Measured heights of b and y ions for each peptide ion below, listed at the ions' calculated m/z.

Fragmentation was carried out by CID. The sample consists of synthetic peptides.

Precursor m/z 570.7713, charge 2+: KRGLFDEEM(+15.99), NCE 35
ion at 166.0532, 30 y(1); ion at 285.2033, 20 b(2); ion at 295.0958, 30 y(2); ion at 342.2248, 20 b(3); ion at 359.2057, 30 b(6)^2
ion at 424.1384, 50 y(3); ion at 455.3089, 30 b(4); ion at 488.2484, 220 b(8)^2; ion at 539.1653, 999 y(4); ion at 602.3773, 80 b(5)
ion at 686.2338, 20 y(5); ion at 717.4042, 400 b(6); ion at 846.4468, 150 b(7); ion at 856.3393, 20 y(7); ion at 975.4894, 180 b(8)
ion at 1012.4404, 30 y(8)

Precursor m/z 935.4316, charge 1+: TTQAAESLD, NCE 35
ion at 402.1983, 33 b(4); ion at 463.2035, 33 y(4); ion at 473.2354, 49 b(5); ion at 534.2406, 33 y(5); ion at 602.2780, 229 b(6)
ion at 605.2777, 33 y(6); ion at 689.3101, 246 b(7); ion at 802.3941, 999 b(8)

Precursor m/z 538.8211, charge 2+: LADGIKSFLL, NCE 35
ion at 185.1284, 150 b(2); ion at 245.1860, 140 y(2); ion at 299.6816, 20 b(6)^2; ion at 300.1554, 100 b(3); ion at 357.1768, 80 b(4)
ion at 392.2544, 30 y(3); ion at 416.7318, 70 b(8)^2; ion at 446.7606, 30 y(8)^2; ion at 470.2609, 569 b(5); ion at 473.2738, 639 b(9)^2
ion at 479.2864, 40 y(4); ion at 482.2791, 60 y(9)^2; ion at 598.3559, 60 b(6); ion at 607.3813, 410 y(5); ion at 685.3879, 40 b(7)
ion at 720.4655, 60 y(6); ion at 777.4869, 110 y(7); ion at 832.4564, 360 b(8); ion at 892.5139, 619 y(8); ion at 945.5404, 999 b(9)
ion at 963.5510, 60 y(9)

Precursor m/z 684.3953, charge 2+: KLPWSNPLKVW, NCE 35
ion at 205.0972, 50 y(1); ion at 242.1863, 50 b(2); ion at 304.1656, 150 y(2); ion at 339.2391, 40 b(3); ion at 412.2267, 30 b(7)^2
ion at 432.2605, 70 y(3); ion at 525.3184, 50 b(4); ion at 532.8162, 40 b(9)^2; ion at 545.3446, 20 y(4); ion at 563.8058, 400 y(9)^2
ion at 582.3504, 999 b(10)^2; ion at 612.3504, 30 b(5); ion at 620.3478, 110 y(10)^2; ion at 642.3973, 110 y(5); ion at 726.3933, 70 b(6)
ion at 756.4403, 40 y(6); ion at 823.4461, 130 b(7); ion at 843.4723, 90 y(7); ion at 936.5302, 340 b(8); ion at 1029.5516, 30 y(8)
ion at 1064.6251, 420 b(9); ion at 1126.6044, 420 y(9); ion at 1163.6935, 50 b(10); ion at 1239.6885, 40 y(10)

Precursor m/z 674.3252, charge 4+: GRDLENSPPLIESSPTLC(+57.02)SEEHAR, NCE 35
ion at 386.6828, 10 b(7)^2; ion at 435.2092, 40 b(8)^2; ion at 539.2509, 30 y(14)^3; ion at 540.2776, 60 b(10)^2; ion at 571.2834, 10 b(5)
ion at 596.8196, 70 b(11)^2; ion at 600.2773, 60 y(10)^2; ion at 609.2965, 30 y(16)^3; ion at 641.6474, 999 y(17)^3; ion at 643.7933, 60 y(11)^2
ion at 661.3409, 40 b(12)^2; ion at 685.3264, 20 b(6); ion at 687.3093, 80 y(12)^2; ion at 704.8570, 20 b(13)^2; ion at 748.3730, 10 b(14)^2
ion at 751.8306, 180 y(13)^2; ion at 772.3584, 220 b(7); ion at 808.3727, 150 y(14)^2; ion at 864.9147, 30 y(15)^2; ion at 913.4411, 260 y(16)^2
ion at 961.9675, 80 y(17)^2

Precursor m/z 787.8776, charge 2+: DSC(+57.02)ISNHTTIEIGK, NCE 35
ion at 317.2183, 257 y(3); ion at 363.0969, 171 b(3); ion at 381.2238, 29 y(7)^2; ion at 407.6610, 57 b(7)^2; ion at 446.2609, 314 y(4)
ion at 458.1849, 29 b(8)^2; ion at 476.1810, 86 b(4); ion at 506.7747, 86 y(9)^2; ion at 550.2908, 57 y(10)^2; ion at 559.3450, 114 y(5)
ion at 563.2130, 29 b(5); ion at 606.8328, 114 y(11)^2; ion at 629.7720, 57 b(11)^2; ion at 660.3926, 143 y(6); ion at 677.2559, 143 b(6)
ion at 686.3141, 114 b(12)^2; ion at 686.8481, 514 y(12)^2; ion at 714.8248, 114 b(13)^2; ion at 730.3641, 999 y(13)^2; ion at 761.4404, 428 y(7)
ion at 814.3148, 114 b(7); ion at 898.4993, 371 y(8); ion at 915.3625, 200 b(8); ion at 1012.5422, 200 y(9); ion at 1016.4102, 228 b(9)
ion at 1099.5742, 742 y(10); ion at 1129.4943, 200 b(10); ion at 1212.6583, 200 y(11); ion at 1258.5369, 571 b(11); ion at 1371.6208, 457 b(12)
ion at 1372.6890, 171 y(12); ion at 1428.6423, 200 b(13)

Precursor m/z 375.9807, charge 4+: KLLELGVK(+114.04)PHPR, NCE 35
ion at 242.1863, 30 b(2); ion at 253.6453, 40 y(4)^2; ion at 272.1717, 50 y(2); ion at 283.1681, 60 y(6)^3; ion at 299.2021, 10 b(5)^2
ion at 302.1752, 210 y(7)^3; ion at 327.7129, 30 b(6)^2; ion at 339.8699, 360 y(8)^3; ion at 355.2704, 50 b(3); ion at 364.8974, 10 b(9)^3
ion at 409.2306, 30 y(3); ion at 410.5837, 20 b(10)^3; ion at 420.5788, 20 y(10)^3; ion at 424.2485, 190 y(6)^2; ion at 452.7592, 999 y(7)^2
ion at 458.2735, 90 y(11)^3; ion at 484.3130, 290 b(4); ion at 506.2834, 60 y(4); ion at 509.3012, 190 y(8)^2; ion at 573.8226, 30 y(9)^2
ion at 597.3970, 30 b(5); ion at 654.4185, 20 b(6)

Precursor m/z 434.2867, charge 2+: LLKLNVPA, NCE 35
ion at 187.1077, 200 y(2); ion at 227.1754, 40 b(2); ion at 286.1761, 20 y(3); ion at 389.7629, 999 b(7)^2; ion at 582.3973, 20 b(5)
ion at 641.3981, 120 y(6); ion at 681.4658, 280 b(6); ion at 778.5186, 30 b(7)

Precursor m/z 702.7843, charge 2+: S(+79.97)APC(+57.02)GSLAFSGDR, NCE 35
ion at 290.1459, 10 y(2); ion at 347.1674, 40 y(3); ion at 434.1994, 100 y(4); ion at 455.2249, 20 y(9)^2; ion at 581.2678, 110 y(5)
ion at 583.7666, 999 y(11)^2; ion at 619.2852, 10 y(12)^2; ion at 640.1796, 10 b(6); ion at 652.3049, 100 y(6); ion at 765.3890, 50 y(7)
ion at 852.4210, 30 y(8); ion at 909.4424, 40 y(9); ion at 1069.4731, 70 y(10)